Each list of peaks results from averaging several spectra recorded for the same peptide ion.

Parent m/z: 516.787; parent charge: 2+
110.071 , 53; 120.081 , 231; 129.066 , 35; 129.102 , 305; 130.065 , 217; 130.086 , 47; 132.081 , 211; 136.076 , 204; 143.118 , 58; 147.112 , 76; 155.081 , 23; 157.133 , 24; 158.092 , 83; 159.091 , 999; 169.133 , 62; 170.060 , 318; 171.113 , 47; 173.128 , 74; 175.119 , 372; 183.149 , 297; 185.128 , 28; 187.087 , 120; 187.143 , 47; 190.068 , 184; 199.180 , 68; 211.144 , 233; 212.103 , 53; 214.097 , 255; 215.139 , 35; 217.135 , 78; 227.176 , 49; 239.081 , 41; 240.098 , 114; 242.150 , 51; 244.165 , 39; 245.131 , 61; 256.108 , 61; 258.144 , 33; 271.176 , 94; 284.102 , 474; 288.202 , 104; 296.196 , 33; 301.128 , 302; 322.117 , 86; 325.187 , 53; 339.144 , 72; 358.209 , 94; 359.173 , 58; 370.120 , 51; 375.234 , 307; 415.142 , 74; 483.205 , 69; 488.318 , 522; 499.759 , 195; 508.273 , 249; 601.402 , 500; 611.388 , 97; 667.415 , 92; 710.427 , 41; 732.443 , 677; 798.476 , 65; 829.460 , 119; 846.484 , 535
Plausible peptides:
  WNMLLSLR	0.99
Formula: C47H77N13O11S
Protein match: Uncharacterized protein YqjK (yqjK, Q47710)
Fragment annotation:
y1 +R	175.119
y2 +L	288.202
y3 +S	375.234
y4 +L	488.318
y5 +L	601.402
y6 +M	732.443
y7 +N	846.484
b2 +WN	301.128
y1-NH3	158.092
y2-NH3	271.176
y3-NH3	358.209
y7-NH3	829.460
b2-NH3	284.102
b3-NH3	415.142
p-NH3^2	508.273
LL-CO internal	199.180
ML-CO internal	217.135
LL internal	227.176
ML internal	245.131
NML internal	359.173
imm(W)	159.091

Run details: The sample analysed here came from Escherichia coli. Which fragmentation method? HCD.